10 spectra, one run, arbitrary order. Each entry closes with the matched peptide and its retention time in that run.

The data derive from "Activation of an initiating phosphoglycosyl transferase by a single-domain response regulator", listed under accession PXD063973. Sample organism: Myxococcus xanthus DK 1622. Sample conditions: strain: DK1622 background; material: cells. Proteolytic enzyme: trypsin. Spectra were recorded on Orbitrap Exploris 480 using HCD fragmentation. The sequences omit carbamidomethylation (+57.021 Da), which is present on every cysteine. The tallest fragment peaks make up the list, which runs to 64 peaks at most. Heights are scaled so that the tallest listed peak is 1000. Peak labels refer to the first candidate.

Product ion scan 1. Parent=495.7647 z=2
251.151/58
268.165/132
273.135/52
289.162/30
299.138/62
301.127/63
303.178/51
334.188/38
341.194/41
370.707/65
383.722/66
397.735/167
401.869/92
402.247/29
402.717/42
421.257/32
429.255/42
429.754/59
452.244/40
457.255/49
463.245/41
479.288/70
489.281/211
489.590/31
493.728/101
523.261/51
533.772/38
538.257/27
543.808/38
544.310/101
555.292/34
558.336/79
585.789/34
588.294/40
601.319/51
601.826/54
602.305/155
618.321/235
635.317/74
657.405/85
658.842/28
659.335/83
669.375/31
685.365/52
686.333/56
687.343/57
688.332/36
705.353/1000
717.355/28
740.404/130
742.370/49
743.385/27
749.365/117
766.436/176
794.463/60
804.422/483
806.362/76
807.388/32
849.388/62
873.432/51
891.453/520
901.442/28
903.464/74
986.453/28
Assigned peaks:
- y2, 289.162
- y3, 402.247
- y4, 489.281
- y5, 618.321
- y6, 705.353
- y7, 804.422
- y7++, 402.717
- y8, 891.453
- y6-H2O, 687.343
- y6-NH3, 688.332
- b3-H2O, 268.165
Likeliest peptide: VSVSESLNR [almost certain]
tR = 14.3 min

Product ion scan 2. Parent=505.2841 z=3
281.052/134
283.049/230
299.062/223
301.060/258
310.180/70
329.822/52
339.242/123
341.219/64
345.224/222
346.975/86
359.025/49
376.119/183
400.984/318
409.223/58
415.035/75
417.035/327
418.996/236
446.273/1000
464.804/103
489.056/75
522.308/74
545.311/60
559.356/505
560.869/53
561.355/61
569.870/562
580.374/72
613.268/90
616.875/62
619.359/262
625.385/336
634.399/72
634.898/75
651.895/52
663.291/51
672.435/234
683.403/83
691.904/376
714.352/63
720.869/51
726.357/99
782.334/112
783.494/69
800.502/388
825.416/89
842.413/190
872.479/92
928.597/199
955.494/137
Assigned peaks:
- y3, 345.224
- y4, 446.273
- y5, 559.356
- y6, 672.435
- y7, 800.502
- y8, 928.597
- y8++, 464.804
- y10++, 569.870
- y11++, 634.399
- y12++, 691.904
- b3, 376.119
- b6, 714.352
- b7, 842.413
- b8, 955.494
- y10-H2O++, 560.869
- y10-NH3++, 561.355
- y11-H2O++, 625.385
- internal PLK, 339.242
- y11++ iso1, 634.898
Likeliest peptide: MDEPLKQLLTLGR [almost certain]
tR = 33.0 min

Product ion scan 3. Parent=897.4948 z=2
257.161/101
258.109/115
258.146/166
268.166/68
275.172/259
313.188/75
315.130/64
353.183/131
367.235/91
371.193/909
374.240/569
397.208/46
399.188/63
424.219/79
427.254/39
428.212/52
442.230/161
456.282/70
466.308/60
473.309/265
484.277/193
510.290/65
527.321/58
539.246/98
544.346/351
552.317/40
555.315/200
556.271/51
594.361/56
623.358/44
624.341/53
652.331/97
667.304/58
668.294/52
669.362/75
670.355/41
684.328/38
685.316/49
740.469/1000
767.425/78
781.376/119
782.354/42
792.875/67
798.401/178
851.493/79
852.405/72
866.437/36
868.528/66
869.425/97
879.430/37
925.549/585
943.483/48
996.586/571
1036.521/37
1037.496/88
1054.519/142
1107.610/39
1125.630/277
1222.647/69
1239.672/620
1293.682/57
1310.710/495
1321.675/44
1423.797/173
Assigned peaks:
- y2, 275.172
- y3, 374.240
- y4, 473.309
- y5, 544.346
- y7, 740.469
- y8, 868.528
- y9, 925.549
- y10, 996.586
- y11, 1125.630
- y12, 1239.672
- y13, 1310.710
- y14, 1423.797
- b3, 371.193
- b4, 484.277
- b5, 555.315
- b6, 669.362
- b7, 798.401
- b10, 1054.519
- b13, 1321.675
- y2-H2O, 257.161
- y2-NH3, 258.146
- y4-NH3, 456.282
- y5-NH3, 527.321
- y8-NH3, 851.493
- y11-H2O, 1107.610
- y12-NH3, 1222.647
- y13-NH3, 1293.682
- y15-H2O++, 767.425
- b3-H2O, 353.183
- b6-NH3, 652.331
- b7-NH3, 781.376
- b8-NH3, 852.405
- b10-NH3, 1037.496
- internal EQ, 258.109
- internal PVA, 268.166
- internal QLA, 313.188
- internal ANE, 315.130
- internal PVAV, 367.235
- internal LANE, 428.212
- internal EQLA, 442.230
- internal PVAVVQ, 594.361
Likeliest peptide: IEQLANEAGQPVAVVQK [almost certain]
tR = 20.9 min

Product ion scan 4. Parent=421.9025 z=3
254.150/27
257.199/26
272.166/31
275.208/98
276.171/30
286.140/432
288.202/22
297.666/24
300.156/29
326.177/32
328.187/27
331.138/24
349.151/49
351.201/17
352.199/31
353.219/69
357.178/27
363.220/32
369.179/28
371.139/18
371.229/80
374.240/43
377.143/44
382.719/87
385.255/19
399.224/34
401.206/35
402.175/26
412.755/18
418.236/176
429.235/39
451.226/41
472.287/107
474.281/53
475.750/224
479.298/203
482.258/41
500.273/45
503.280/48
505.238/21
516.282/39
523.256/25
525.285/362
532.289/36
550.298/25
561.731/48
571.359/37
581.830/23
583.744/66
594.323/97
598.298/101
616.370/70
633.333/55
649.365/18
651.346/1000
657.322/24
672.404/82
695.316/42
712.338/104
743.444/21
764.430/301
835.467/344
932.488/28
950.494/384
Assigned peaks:
- y2, 275.208
- y4, 479.298
- y5, 594.323
- y5++, 297.666
- y6, 651.346
- y6++, 326.177
- y7, 764.430
- y7++, 382.719
- y8, 835.467
- y8++, 418.236
- y9, 950.494
- y9++, 475.750
- y10++, 525.285
- y11++, 581.830
- b4, 429.235
- b5, 500.273
- y2-H2O, 257.199
- y6-H2O, 633.333
- y9-H2O, 932.488
- y10-H2O++, 516.282
- b5-H2O, 482.258
- b11-H2O++, 550.298
- internal FK, 276.171
- internal VDA, 286.140
- internal DAI, 300.156
- internal IVD, 328.187
- internal DAIG, 357.178
- internal GDGF, 377.143
- internal IVDA, 399.224
Likeliest peptide: TIVDAIGDGFKK [almost certain]
tR = 23.0 min

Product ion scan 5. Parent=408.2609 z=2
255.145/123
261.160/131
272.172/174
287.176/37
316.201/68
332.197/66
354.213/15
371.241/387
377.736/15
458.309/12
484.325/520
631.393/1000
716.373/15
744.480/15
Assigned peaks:
- y2, 272.172
- y3, 371.241
- y4, 484.325
- y5, 631.393
- y5++, 316.201
- y6, 744.480
- b3, 332.197
- y2-NH3, 255.145
- y3-NH3, 354.213
- internal LF, 261.160
Likeliest peptide: ALFLVPR [almost certain]
tR = 28.0 min

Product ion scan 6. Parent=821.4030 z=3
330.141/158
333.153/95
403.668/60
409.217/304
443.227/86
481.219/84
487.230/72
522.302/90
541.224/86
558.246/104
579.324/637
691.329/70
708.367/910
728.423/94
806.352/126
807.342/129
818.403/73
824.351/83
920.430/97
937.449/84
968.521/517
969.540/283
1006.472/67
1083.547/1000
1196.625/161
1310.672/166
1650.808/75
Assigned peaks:
- y3, 409.217
- y4, 522.302
- y5, 579.324
- y6, 708.367
- y8, 968.521
- y9, 1083.547
- y10, 1196.625
- y11, 1310.672
- b3, 333.153
- b7, 824.351
- b8, 937.449
- y6-NH3, 691.329
- b7-H2O, 806.352
- b7-NH3, 807.342
- b8-NH3, 920.430
- b9-H2O, 1006.472
- internal SGAN, 330.141
Likeliest peptide: ANFQDTFLSGANIDFIEGLYAR [almost certain]
tR = 42.3 min

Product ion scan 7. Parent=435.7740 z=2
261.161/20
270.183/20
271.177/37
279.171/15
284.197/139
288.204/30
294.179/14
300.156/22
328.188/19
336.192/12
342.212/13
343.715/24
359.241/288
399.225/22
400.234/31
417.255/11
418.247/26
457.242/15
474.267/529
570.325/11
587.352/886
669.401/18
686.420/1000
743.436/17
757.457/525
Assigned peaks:
- y2, 288.204
- y3, 359.241
- y4, 474.267
- y5, 587.352
- y5++, 294.179
- y6, 686.420
- y6++, 343.715
- y7, 757.457
- b3, 284.197
- y2-NH3, 271.177
- y3-NH3, 342.212
- y4-NH3, 457.242
- y5-NH3, 570.325
- internal LDA, 300.156
- internal VLD, 328.188
- internal AVLD, 399.225
Likeliest peptide: LAVLDALR [almost certain]
tR = 28.1 min

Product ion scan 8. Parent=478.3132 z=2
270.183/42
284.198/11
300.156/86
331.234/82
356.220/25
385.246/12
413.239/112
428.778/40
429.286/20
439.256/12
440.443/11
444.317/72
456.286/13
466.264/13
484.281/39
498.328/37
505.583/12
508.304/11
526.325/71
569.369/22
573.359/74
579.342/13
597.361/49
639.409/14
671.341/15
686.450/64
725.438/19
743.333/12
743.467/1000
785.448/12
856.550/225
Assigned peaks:
- y3, 331.234
- y4, 444.317
- y5, 573.359
- y6, 686.450
- y7, 743.467
- y8, 856.550
- y8++, 428.778
- b3, 270.183
- internal LGL, 284.198
- internal GLE, 300.156
- internal LEL, 356.220
- internal LGLE, 413.239
Likeliest peptide: VLGLELLAK [almost certain]
tR = 32.5 min

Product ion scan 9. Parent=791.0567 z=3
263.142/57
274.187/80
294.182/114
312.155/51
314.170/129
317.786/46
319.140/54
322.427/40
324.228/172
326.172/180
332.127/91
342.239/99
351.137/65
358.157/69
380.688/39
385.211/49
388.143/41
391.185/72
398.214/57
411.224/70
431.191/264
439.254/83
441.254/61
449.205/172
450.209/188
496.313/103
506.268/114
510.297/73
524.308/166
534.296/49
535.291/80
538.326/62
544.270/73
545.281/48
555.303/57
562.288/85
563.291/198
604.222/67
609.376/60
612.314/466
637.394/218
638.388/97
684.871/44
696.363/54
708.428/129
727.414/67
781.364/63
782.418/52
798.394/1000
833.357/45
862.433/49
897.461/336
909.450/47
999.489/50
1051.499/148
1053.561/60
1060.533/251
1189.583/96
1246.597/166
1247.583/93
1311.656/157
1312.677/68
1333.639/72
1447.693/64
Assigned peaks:
- y2, 294.182
- y3, 441.254
- y4, 555.303
- y5, 612.314
- y6, 798.394
- y7, 897.461
- y8, 1060.533
- y9, 1189.583
- y10, 1246.597
- y11, 1333.639
- b3, 314.170
- b4, 411.224
- b5, 524.308
- b6, 637.394
- b7, 708.428
- b13, 1311.656
- y6-NH3, 781.364
- y6-NH3++, 391.185
- a5, 496.313
- internal YV, 263.142
- internal VDP, 312.155
- internal GNF, 319.140
- internal PII, 324.228
- internal DPI, 326.172
- internal DPII, 439.254
- internal GEYV, 449.205
Likeliest peptide: VVDPIIASENSGEYVWGNFFK [almost certain]
tR = 40.2 min

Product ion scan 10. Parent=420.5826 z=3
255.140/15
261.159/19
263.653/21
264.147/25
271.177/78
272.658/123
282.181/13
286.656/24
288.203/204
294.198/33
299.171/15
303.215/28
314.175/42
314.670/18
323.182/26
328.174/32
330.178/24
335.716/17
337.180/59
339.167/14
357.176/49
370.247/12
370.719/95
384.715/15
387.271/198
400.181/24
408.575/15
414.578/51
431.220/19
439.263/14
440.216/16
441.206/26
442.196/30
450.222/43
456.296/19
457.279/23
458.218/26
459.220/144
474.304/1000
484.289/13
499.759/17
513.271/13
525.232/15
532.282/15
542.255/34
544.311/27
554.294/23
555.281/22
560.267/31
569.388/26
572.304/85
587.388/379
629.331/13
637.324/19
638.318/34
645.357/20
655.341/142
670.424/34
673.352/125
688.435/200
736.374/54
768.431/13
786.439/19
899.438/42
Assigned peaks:
- y2, 288.203
- y3, 387.271
- y4, 474.304
- y5, 587.388
- y5++, 294.198
- y6, 688.435
- b3, 330.178
- b4, 459.220
- b5, 572.304
- b5++, 286.656
- b6, 673.352
- b6++, 337.180
- b7, 786.439
- y2-NH3, 271.177
- y3-NH3, 370.247
- y4-H2O, 456.296
- y4-NH3, 457.279
- y6-H2O, 670.424
- y6-H2O++, 335.716
- b4-H2O, 441.206
- b4-NH3, 442.196
- b5-H2O, 554.294
- b5-NH3, 555.281
- b6-H2O, 655.341
- b6-H2O++, 328.174
- b7-H2O, 768.431
- b7-H2O++, 384.715
- a5, 544.311
- a6, 645.357
- prec-H2O+++, 414.578
- internal NEL-H2O, 339.167
- internal NEL, 357.176
Likeliest peptide: SKNELTLSVLR [almost certain]
tR = 23.1 min